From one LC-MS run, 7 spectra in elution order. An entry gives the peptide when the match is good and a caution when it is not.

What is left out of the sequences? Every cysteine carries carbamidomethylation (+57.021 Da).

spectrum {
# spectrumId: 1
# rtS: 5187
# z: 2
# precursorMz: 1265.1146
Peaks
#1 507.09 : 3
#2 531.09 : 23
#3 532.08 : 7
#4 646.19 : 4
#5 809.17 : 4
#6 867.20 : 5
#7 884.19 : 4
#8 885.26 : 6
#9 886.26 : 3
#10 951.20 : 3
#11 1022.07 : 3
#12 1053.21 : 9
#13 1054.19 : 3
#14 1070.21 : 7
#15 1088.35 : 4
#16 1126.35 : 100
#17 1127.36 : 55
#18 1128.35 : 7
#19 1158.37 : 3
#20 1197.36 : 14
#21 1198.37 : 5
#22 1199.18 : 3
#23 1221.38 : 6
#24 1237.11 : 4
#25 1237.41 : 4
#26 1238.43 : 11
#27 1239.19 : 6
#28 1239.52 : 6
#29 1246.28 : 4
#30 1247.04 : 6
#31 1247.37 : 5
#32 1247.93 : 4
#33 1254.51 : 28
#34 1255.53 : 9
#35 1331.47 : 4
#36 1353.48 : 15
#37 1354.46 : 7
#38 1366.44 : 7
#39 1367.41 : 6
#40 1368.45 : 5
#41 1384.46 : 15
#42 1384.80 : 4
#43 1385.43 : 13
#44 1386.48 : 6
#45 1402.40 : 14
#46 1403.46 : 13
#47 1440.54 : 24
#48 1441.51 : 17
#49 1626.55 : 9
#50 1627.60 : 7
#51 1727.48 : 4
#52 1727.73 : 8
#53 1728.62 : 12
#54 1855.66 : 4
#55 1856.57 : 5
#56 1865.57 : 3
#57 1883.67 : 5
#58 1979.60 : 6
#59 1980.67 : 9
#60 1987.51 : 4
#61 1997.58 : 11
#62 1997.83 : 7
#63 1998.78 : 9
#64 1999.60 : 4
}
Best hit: QGIAATMQTWSVGAPGYYDPSISK picked at isotope +1 - 0.90
Formula: C113H170N28O36S | Bond coverage: 11 of 23
Annotated peaks:
1126.35: y10
1127.36: y10+i
1254.51: y12
1440.54: y14
531.09: y5
1441.51: y14+i
1384.46: b14-H2O
1353.48: y13
1197.36: y11
1402.40: b14
1403.46: b14+i
1997.58: b19
1980.67: b19-NH3
1626.55: y15
1727.73: y16
532.08: y5+i
1354.46: y13+i
1070.21: b10-H2O
1627.60: y15+i
885.26: b9-NH3
1856.57: y17+i
1198.37: y11+i
884.19: b9-H2O
809.17: y7
1237.41: y12-NH3
1088.35: b10
1855.66: y17
1331.47: b13
646.19: y6
1158.37: b11-NH3
1865.57: b18-NH3
886.26: b9-NH3+i

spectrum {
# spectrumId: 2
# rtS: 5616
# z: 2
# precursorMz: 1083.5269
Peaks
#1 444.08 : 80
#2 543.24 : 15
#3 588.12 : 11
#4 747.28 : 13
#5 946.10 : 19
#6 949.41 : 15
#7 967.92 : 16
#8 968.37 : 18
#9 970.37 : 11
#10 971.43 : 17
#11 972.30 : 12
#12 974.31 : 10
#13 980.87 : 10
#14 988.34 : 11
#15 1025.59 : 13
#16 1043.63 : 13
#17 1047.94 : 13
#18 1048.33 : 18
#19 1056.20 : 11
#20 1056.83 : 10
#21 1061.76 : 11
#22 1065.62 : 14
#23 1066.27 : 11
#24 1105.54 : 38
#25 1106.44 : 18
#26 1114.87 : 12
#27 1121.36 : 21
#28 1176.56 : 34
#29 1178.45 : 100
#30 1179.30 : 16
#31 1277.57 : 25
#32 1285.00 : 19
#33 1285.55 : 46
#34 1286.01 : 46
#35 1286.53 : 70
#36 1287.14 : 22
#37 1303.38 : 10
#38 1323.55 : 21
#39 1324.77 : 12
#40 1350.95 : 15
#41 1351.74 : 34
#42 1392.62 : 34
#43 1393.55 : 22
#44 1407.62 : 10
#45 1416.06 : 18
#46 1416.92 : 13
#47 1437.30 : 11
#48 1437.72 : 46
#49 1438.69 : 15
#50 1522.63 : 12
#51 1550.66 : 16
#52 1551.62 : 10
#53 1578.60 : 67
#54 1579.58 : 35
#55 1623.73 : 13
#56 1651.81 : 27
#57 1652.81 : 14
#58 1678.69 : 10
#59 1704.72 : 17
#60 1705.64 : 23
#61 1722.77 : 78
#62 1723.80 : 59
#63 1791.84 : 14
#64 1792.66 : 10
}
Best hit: N(deam)GADGVTLNFAGEQTFVPAEK - 0.85; alternatively something unlisted - 0.15
Formula: C95H144N24O34 | Bond coverage: 8 of 20
Annotated peaks:
444.08: y4
1722.77: b17
1723.80: b17+i
1437.72: y13
1105.54: y10
1176.56: y11
1651.81: y15
1705.64: b17-NH3
1323.55: y12
1106.44: y10+i
1704.72: b17-H2O
1550.66: y14
1438.69: y13+i
543.24: y5
1791.84: a18
1652.81: y15+i
1623.73: b16
1551.62: y14+i

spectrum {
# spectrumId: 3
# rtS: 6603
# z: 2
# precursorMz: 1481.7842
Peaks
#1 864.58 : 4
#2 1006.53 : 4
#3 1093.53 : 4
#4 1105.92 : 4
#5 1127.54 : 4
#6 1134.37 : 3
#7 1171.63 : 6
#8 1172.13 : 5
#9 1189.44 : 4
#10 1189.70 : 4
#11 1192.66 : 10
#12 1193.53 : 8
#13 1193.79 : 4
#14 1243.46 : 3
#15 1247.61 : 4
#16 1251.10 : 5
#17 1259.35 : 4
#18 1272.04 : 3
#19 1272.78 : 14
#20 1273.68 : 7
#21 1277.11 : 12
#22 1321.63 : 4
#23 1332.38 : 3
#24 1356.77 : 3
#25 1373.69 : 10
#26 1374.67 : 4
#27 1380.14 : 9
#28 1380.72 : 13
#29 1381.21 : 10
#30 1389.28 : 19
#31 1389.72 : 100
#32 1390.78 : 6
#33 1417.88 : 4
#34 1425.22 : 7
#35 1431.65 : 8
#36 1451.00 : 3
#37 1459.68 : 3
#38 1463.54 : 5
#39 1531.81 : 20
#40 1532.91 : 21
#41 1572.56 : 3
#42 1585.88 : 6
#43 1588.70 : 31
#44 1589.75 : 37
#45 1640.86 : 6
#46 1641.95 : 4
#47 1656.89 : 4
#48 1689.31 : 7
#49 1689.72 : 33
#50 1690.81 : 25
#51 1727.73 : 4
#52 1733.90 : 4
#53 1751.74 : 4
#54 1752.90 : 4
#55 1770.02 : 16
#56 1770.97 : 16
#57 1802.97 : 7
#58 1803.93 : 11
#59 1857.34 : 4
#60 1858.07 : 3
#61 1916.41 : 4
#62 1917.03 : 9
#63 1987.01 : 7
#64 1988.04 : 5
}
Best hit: LAPQPIPEEALLTGPLEPTNEWYAIAK picked at isotope +1 - 0.75; alternatively LAPQPIPEEALLTGPLEPTN(deam)EWYAIAK - 0.15
Deamidation and a 13C precursor both add about 1 Da.
Annotated peaks (best match):
1389.72: y25(2+)
1589.75: y14+i
1689.72: y15
1588.70: y14
1690.81: y15+i
1532.91: y13+i
1531.81: y13
1770.02: b17
1770.97: b17+i
1272.78: b12
1277.11: y23(2+)
1192.66: y10
1373.69: b13
1193.53: y10+i
1802.97: y16
1987.01: y18
1273.68: b12+i
1640.86: b16
1171.63: y21(2+)
1988.04: y18+i
1752.90: b17-NH3
1374.67: b13+i
1641.95: b16+i
1321.63: y11
1356.77: b13-NH3

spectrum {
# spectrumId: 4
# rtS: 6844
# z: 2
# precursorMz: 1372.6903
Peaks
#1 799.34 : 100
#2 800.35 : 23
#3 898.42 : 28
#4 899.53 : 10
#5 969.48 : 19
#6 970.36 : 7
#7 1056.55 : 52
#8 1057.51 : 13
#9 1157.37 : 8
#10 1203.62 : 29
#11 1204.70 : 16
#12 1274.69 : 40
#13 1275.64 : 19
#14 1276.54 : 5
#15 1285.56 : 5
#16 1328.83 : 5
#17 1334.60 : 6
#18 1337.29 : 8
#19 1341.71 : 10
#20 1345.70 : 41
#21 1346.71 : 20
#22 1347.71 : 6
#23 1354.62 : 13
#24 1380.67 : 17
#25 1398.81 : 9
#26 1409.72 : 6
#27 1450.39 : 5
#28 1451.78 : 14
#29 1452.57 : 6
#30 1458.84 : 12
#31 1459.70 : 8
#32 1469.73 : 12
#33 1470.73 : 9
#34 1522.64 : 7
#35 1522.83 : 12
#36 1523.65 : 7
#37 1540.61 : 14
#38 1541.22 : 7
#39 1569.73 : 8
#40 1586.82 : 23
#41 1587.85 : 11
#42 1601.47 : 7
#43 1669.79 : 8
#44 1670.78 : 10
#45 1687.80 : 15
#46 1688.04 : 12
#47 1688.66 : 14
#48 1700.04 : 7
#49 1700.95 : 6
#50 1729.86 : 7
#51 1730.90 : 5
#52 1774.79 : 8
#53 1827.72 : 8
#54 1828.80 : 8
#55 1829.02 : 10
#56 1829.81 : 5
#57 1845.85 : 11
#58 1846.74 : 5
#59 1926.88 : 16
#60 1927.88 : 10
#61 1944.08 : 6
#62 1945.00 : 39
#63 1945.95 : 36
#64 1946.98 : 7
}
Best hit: ESAGAALEADEIQLAAFSAVPLADLDR picked at isotope +1 - 0.55; alternatively EAAGSALEADEIQLAAFSAVPLADLDR picked at isotope +1 - 0.30
The evidence is split between these peptides.
Annotated peaks (best match):
799.34: y7
1056.55: y10
1345.70: y13
1274.69: y12
1945.00: b20
1945.95: b20+i
1203.62: y11
898.42: y8
1586.82: y15
800.35: b9
1346.71: y13+i
969.48: y9
1275.64: y12+i
1380.67: b14-H2O
1204.70: y11+i
1926.88: b20-H2O
1687.80: b17
1540.61: b16
1451.78: b15-H2O
1057.51: y10+i
1458.84: y14
1469.73: b15
1587.85: y15+i
1845.85: b19
1829.02: y17
1670.78: b17-NH3
899.53: y8+i
1470.73: b15+i
1459.70: y14+i
1157.37: b12
1774.79: b18
1569.73: y15-NH3
1669.79: b17-H2O
1700.04: y16
970.36: y9+i
1522.64: b16-H2O
1944.08: y18
1700.95: y16+i
1285.56: b13
1846.74: b19+i

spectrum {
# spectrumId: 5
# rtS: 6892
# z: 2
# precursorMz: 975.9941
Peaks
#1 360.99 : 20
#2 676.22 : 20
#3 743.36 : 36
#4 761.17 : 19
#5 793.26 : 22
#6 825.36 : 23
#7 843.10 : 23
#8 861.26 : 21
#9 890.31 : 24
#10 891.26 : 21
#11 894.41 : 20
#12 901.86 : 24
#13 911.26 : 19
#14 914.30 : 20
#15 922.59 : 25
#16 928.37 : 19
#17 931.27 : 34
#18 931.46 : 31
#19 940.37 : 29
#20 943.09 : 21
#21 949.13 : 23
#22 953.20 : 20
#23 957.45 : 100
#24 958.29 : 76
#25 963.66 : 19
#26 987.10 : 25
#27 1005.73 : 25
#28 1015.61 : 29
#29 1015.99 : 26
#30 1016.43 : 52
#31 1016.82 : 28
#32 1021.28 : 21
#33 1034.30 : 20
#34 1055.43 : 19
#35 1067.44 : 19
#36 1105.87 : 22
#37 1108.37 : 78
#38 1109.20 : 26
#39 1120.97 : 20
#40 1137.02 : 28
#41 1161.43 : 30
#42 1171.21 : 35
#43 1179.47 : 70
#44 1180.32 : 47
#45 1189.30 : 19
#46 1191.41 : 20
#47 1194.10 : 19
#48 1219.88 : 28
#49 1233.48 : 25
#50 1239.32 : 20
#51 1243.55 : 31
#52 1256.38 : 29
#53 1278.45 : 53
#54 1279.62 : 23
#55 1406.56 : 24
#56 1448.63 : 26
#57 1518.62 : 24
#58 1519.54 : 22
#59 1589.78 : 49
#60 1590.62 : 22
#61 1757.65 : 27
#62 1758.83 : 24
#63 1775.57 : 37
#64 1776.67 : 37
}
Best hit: ATSLEGLVASMESEIASVR picked at isotope +1 - 0.99
Formula: C81H140N22O31S | Bond coverage: 10 of 18
Annotated peaks:
1108.37: y10
1179.47: y11
1278.45: y12
1589.78: b16
1180.32: y11+i
1776.67: b18+i
1775.57: b18
743.36: a8 or y7-H2O
1161.43: y11-H2O or a12
1757.65: b18-H2O
1448.63: y14
1109.20: y10+i
1758.83: b18-H2O+i
1518.62: b15
890.31: y8
1279.62: y12+i
1519.54: b15+i
1590.62: b16+i
1021.28: y9
360.99: y3
761.17: y7
911.26: b10-H2O
1189.30: b12

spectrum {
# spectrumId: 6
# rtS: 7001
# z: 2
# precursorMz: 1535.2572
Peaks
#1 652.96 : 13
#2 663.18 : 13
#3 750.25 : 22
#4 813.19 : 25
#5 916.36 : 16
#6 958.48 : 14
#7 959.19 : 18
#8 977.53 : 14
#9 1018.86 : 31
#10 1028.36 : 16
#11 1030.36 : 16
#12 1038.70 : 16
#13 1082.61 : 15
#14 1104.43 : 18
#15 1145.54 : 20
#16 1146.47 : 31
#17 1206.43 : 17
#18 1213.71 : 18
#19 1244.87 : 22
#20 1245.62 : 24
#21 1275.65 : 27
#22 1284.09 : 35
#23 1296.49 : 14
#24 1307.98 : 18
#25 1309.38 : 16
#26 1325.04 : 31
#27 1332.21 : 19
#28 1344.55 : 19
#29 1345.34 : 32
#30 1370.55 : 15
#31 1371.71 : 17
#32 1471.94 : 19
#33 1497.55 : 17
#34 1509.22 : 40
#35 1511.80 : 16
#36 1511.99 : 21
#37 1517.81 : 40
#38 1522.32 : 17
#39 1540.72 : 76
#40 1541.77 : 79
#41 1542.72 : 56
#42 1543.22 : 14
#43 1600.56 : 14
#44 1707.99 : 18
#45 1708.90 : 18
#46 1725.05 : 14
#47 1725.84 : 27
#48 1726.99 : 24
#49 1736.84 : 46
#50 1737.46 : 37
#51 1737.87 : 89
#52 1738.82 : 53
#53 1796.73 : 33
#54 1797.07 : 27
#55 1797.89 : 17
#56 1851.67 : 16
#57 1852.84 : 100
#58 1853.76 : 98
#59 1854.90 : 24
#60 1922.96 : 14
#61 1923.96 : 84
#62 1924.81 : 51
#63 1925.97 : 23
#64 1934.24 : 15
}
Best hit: FDGIIVETTGLADPVPVAQTFFMDDDVR picked at isotope +1 - 0.85; alternatively something unlisted - 0.15
Formula: C138H210N32O45S | Bond coverage: 8 of 27
Annotated peaks:
1923.96: b19
1541.77: y13+i
1540.72: y13
1924.81: b19+i
1736.84: y15
1018.86: y18(2+)
1146.47: b11
750.25: y6
1145.54: y9
1344.55: y11
1851.67: y16
958.48: b9-H2O
1725.05: b17
1922.96: y17

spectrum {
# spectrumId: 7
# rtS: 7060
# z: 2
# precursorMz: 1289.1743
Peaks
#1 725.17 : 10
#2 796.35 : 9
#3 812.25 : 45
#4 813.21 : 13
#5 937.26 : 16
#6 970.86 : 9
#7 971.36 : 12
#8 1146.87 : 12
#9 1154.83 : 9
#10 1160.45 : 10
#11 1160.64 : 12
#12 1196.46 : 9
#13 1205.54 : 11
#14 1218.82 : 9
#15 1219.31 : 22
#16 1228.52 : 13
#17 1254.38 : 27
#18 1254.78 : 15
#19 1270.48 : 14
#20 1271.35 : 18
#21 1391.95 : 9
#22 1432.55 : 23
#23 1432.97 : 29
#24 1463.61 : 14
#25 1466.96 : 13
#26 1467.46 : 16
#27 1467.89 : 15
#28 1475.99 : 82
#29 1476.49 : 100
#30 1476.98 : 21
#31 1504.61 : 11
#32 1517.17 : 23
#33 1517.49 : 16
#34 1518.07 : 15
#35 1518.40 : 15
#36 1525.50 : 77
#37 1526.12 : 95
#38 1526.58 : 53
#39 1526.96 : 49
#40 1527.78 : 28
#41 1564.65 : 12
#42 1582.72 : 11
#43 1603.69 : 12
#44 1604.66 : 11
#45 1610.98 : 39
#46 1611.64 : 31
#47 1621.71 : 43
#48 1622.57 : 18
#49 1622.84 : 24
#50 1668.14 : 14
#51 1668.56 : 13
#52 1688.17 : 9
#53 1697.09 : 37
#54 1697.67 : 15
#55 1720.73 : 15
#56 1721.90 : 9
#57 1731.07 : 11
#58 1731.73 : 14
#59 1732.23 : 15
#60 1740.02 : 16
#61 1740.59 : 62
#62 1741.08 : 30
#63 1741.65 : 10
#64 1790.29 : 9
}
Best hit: LATEAGAELVGTDGFDQSIQLVLTK picked at isotope +1 - 0.75; alternatively IATEAGAELVGTDGFDQSIQLVLTK picked at isotope +1 - 0.05; alternatively something unlisted - 0.20
The I/L forms fit the peaks equally well.
Annotated peaks (best match):
1621.71: y15
1432.55: b15
1622.57: y15+i
937.26: b10-H2O
1720.73: y16
1463.61: y13
1228.52: b13
1603.69: y15-H2O
1564.65: y14
1604.66: y15-H2O+i
725.17: b8-H2O
796.35: y7-H2O
1721.90: y16+i

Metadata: Source species: Rhizobium cf. leguminosarum. Conditions of this sample: material: whole cell lysate; treatment: sulfoquinovose. Protease used: trypsin. For these measurements the instrument was LTQ Orbitrap Elite and fragmentation was done by CID. The fragment scans are low resolution (about ±0.5 m/z).